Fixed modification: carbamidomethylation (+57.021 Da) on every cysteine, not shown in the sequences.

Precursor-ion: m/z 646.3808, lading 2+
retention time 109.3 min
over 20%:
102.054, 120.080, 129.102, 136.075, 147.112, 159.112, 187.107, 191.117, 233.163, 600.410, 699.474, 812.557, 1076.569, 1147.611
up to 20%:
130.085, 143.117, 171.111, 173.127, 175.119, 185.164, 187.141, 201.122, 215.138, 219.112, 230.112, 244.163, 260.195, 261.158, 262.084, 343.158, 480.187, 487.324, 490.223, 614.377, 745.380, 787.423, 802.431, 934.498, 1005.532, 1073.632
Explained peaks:
F immonium: 120.08
y1-H2O: 129.10
y1-NH3: 130.09
y1: 147.11
a2: 191.12
b2: 219.11
y2: 260.20
b4: 480.19
y5: 487.32
y6: 600.41
parent-CH4SO²⁺: 614.38
y7: 699.47
b7-H2O: 787.42
y8: 812.56
y10: 1073.63
Plausible peptides:
1) AFNM(ox)IVLGGLLK (prob. 90%)
PTMs: oxidation on M4; Formula: C60H102N14O15S; Theoretical neutral mass: 1290.7370 Da; Share of listed intensity explained: 46%; Bonds covered: 7 of 11; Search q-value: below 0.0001; Measured neutral mass: 1290.747 Da; Order not fixed by the main ion series: A1-F2, N3-M4, G8-L10
Further peaks fit a co-eluting peptide: SVFLNDIAAAFEASQKPK [z=3] - b2 187.11, y2 244.16, y8 934.50, y9 1005.53, y10 1076.57, y11 1147.61

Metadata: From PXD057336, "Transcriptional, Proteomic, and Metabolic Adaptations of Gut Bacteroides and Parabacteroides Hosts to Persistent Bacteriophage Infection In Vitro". Proteins were proteolysed with trypsin. Which instrument and fragmentation? Orbitrap Exploris 480 and HCD.